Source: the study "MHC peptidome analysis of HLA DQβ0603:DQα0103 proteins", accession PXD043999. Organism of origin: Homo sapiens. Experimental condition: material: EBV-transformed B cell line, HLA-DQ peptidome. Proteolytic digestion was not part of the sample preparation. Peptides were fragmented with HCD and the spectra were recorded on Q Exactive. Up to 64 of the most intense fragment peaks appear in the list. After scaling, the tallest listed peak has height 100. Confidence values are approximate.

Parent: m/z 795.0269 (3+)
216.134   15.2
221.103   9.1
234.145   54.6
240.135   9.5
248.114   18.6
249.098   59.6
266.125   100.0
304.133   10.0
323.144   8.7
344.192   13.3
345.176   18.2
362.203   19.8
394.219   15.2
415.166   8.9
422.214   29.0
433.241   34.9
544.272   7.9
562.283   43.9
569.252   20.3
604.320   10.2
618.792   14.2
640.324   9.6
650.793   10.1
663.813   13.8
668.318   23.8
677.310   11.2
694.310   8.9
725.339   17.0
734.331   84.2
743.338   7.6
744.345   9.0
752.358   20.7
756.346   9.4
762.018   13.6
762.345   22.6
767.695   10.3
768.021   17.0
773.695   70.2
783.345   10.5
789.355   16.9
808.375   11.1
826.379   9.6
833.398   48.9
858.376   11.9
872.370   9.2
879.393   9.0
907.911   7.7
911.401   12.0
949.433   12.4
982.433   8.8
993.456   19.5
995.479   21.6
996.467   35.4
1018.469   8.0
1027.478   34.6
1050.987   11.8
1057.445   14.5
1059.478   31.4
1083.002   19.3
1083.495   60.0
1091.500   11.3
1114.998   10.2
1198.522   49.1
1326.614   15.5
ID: HQGVM[+15.9949]VGMGQKDCYVGDEAQSK
Confidence: 90%
Modified residues: oxidation on M5
Elemental formula: C97H155N29O35S3
Calculated monoisotopic mass: 2382.0403 Da
Precursor mass error: +7.8 ppm
Explained intensity: 58%
Bond coverage: 14 of 21
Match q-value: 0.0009
Measured neutral mass: 2382.059 Da
Order taken from the database: H1-Q2, M8-C13, S21-K22
Assigned peaks: 234.15 -> y2, 362.20 -> y3, 433.24 -> y4, 562.28 -> y5, 677.31 -> y6, 734.33 -> y7, 833.40 -> y8, 996.47 -> y9, 858.38 -> y16^2, 907.91 -> y17^2, 1059.48 -> y20^2, 266.13 -> b2, 323.14 -> b3, 422.21 -> b4, 569.25 -> b5, 668.32 -> b6, 725.34 -> b7, 911.40 -> b17^2, 216.13 -> y2-18, 344.19 -> y3-18, 345.18 -> y3-17, 544.27 -> y5-18, 1115.00 -> y21-17^2, 248.11 -> b2-18, 249.10 -> b2-17, 604.32 -> b6-64, 394.22 -> a4, 640.32 -> a6, 789.36 -> prec-17^3, 304.13 -> internal GVM[+15.9949]